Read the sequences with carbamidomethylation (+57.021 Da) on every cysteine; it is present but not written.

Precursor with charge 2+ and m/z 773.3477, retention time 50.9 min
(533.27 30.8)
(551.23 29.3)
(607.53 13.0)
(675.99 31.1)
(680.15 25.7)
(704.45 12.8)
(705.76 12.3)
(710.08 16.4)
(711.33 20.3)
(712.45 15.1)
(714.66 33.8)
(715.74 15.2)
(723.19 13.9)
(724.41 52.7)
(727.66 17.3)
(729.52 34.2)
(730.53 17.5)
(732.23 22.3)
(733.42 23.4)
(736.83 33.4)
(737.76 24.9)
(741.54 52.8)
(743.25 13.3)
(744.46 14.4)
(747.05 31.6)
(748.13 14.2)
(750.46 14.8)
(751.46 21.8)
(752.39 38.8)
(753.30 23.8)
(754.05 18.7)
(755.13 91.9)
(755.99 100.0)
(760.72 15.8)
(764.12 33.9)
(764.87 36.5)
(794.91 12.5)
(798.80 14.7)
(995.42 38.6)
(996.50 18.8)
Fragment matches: y5 533.27, b5 551.23, y7 751.46, p-H2O(2+) 764.12, y9 995.42, y9 isotope 996.50
Best hit: SSM[Dioxidation]NVDEAFSSLAR (doubtful)
Observed mass: 1544.681 Da

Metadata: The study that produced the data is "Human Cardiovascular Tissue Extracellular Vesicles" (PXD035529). Sample details: organism: Homo sapiens; material: aortic valve tissue extracellular vesicles. Proteins were digested with trypsin. MS2 spectra: CID, acquired on Orbitrap Fusion Lumos. Fragments were measured at unit resolution, so match them within 0.5 m/z.